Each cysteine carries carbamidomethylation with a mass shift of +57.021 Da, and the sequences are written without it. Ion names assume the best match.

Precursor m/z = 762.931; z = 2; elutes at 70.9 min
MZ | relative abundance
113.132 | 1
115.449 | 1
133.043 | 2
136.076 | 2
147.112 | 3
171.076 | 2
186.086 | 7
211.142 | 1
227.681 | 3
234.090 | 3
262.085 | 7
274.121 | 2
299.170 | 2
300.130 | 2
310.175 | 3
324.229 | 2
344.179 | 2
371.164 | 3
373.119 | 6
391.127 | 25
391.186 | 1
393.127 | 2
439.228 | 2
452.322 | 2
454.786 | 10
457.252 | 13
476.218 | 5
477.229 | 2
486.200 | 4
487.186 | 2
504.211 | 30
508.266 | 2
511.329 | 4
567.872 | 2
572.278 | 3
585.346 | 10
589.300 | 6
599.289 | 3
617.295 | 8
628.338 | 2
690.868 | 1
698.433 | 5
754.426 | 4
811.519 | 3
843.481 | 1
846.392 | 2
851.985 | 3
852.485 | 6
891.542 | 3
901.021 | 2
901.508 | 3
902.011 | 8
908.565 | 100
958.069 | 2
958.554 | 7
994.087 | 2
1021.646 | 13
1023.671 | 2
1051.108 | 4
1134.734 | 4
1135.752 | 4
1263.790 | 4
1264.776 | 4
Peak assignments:
* 457.252 = y4
* 585.346 = y5 +K
* 698.433 = y6 +I
* 811.519 = y7 +L
* 908.565 = y8 +P
* 454.786 = y8++
* 1021.646 = y9 +L
* 511.329 = y9++
* 1134.734 = y10 +L
* 567.872 = y10++
* 262.085 = b2 +CT
* 391.127 = b3 +E
* 504.211 = b4 +L
* 617.295 = b5 +L
* 891.542 = y8-NH3
* 373.119 = b3-H2O
* 486.200 = b4-H2O
* 599.289 = b5-H2O
* 133.043 = a1
* 234.090 = a2
* 476.218 = a4
* 589.300 = a5
* 186.086 = int QG
* 211.142 = int LP
* 324.229 = int LLP
* 344.179 = int TEL
* 452.322 = int PLIK
Hits:
1. CTELLPLIKPQGR (0.99)
Mods: only the fixed ones
Bonds covered: 8 of 12
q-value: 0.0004
Peptide ends: one end was not made by the enzyme

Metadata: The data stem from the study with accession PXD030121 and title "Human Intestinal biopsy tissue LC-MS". Sample species: Homo sapiens. Proteomic analysis of colon biopsy tissue from ulcerative colitis patients, comparing responders and non-responders to infliximab, and severe versus mild disease without infliximab history. The aim is to identify candidate drug targets and predictors of non-response to infliximab. Sample details: material: colon biopsy tissue; clinical group: severe ulcerative colitis; treatment: none (no infliximab history). The sample was digested using trypsin. Setup: Orbitrap Exploris 480, HCD.